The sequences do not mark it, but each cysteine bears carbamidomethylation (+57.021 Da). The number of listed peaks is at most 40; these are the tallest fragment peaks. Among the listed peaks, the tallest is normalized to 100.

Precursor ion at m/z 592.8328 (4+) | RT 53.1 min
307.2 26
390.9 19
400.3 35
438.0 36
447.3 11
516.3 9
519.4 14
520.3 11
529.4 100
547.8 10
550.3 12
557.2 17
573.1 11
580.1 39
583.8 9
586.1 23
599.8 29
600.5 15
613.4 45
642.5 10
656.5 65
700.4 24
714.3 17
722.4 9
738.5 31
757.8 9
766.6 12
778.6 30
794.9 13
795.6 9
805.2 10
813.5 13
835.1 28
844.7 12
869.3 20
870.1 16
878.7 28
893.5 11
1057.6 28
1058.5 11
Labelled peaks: 516.3 -> y4+, 613.4 -> y5+ +P, 307.2 -> y5++, 700.4 -> y6+ +S, 813.5 -> y7+ +L, 1057.6 -> y9+ +PF, 529.4 -> y9++, 586.1 -> y10++ +L, 738.5 -> y13++ +PAH, 794.9 -> y14++ +L, 844.7 -> y15++ +V, 714.3 -> y19+++, 550.3 -> b5+, 390.9 -> b7++ +MV, 893.5 -> b8+ +L, 447.3 -> b8++, 599.8 -> b11++ +PAH, 400.3 -> b11+++, 656.5 -> b12++ +L, 438.0 -> b12+++, 778.6 -> b14++ +PF, 835.1 -> b15++ +L, 557.2 -> b15+++, 878.7 -> b16++ +S, 1058.5 -> y9+ 13C
Peptide: PMALHMVLPAHLPFLSPEVLR
Assignment confidence: 0.99
Formula: C111H178N28O25S2
Precursor error: +2.6 ppm
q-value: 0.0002
Observed mass: 2367.302 Da
Peptide ends: one end was not made by the enzyme

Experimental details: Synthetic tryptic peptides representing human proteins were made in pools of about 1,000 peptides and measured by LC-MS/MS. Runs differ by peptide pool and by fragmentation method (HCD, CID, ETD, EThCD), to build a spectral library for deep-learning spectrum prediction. Spectra from Orbitrap Fusion ETD, fragmentation method CID. Fragment tolerance: 0.5 m/z. No biological sample was used; the peptides were synthesised.